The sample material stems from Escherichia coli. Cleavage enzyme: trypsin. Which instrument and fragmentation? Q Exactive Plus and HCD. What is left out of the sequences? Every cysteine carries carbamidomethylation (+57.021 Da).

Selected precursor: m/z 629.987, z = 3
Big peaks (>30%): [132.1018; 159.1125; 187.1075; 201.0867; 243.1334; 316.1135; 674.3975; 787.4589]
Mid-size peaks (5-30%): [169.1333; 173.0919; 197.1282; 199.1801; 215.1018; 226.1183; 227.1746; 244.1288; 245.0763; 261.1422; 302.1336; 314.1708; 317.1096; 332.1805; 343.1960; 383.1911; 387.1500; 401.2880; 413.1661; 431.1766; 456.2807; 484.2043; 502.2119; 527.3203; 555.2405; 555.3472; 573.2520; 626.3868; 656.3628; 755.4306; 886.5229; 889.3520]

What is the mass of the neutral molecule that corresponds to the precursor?
Result 1886.939 Da; calc: (m/z − 1.00728) × 3.

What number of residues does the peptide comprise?
Peptide length = 18 residues.

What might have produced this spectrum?
SVDEAANSDIVDKLVAEL
Posterior probability: 99%
Also possible: none

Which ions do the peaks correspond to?
  132.1018 y1
  261.1422 y2
  332.1805 y3
  787.4589 y7
  886.5229 y8
  187.1075 b2
  302.1336 b3
  431.1766 b4
  502.2119 b5
  573.2520 b6
  889.3520 b9
  243.1334 y2-H2O
  314.1708 y3-H2O
  413.1661 b4-H2O
  484.2043 b5-H2O
  555.2405 b6-H2O
  159.1125 a2
  173.0919 EA-CO internal
  201.0867 EA internal
  215.1018 VD internal
  244.1288 DK internal
  245.0763 DE internal
  316.1135 DEA internal
  317.1096 NSD internal
  343.1960 VDK internal
  387.1500 DEAA internal
  456.2807 IVDK internal

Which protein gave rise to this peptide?
ATP synthase subunit b (atpF, P0ABA2), residues 139 to 156.

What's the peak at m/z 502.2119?
The peak at m/z 502.2119 belongs to b5, i.e. the first 5 residues (SVDEA), charge 1+.

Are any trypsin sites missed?
Cleavage was missed after K13, for a total of 1.

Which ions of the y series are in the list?
y1, y2, y3, y7 and y8.